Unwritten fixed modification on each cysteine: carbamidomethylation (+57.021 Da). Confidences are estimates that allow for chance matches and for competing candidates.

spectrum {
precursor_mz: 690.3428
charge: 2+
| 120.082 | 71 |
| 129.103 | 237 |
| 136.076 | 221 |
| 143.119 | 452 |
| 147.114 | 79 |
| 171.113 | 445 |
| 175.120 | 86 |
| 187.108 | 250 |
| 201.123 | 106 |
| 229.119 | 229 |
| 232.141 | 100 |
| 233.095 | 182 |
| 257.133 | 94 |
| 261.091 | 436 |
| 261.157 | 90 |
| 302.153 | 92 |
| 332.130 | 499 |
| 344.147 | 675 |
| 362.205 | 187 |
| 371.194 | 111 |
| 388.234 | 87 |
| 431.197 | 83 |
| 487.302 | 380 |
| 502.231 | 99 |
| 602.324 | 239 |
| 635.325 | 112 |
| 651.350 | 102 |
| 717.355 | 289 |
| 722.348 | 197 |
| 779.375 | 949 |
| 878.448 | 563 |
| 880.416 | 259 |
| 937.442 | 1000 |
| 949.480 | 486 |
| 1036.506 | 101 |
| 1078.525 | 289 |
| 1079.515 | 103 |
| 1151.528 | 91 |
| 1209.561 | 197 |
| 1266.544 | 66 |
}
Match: AVMEAVGSCLTNK
Match confidence: very high, 99%
Lower-ranked matches: -
Mods: only the fixed ones; Chemical formula: C56H98N16O20S2; Bond coverage: 10 of 12; Precursor neutral mass: 1378.671 Da
Assigned peaks: 129.103 y1-H2O+ | 143.119 a2+ | 147.114 y1+ | 171.113 b2+ | 233.095 internal ME-CO | 261.091 internal ME | 261.157 y2+ | 302.153 b3+ | 332.130 internal MEA | 362.205 y3+ | 431.197 b4+ | 502.231 b5+ | 635.325 y5+ | 722.348 y6+ | 779.375 y7+ | 878.448 y8+ | 949.480 y9+ | 1078.525 y10+ | 1209.561 y11+

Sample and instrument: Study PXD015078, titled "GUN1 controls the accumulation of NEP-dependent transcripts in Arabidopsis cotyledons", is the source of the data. Material from Arabidopsis thaliana was analysed. Sample conditions: strain: Col-0; genotype: wild type; material: seedlings (cotyledons); treatment: lincomycin; time: 6 days after sowing; extract: soluble protein fraction. Digestion enzyme: trypsin. Acquisition instrument: Q Exactive.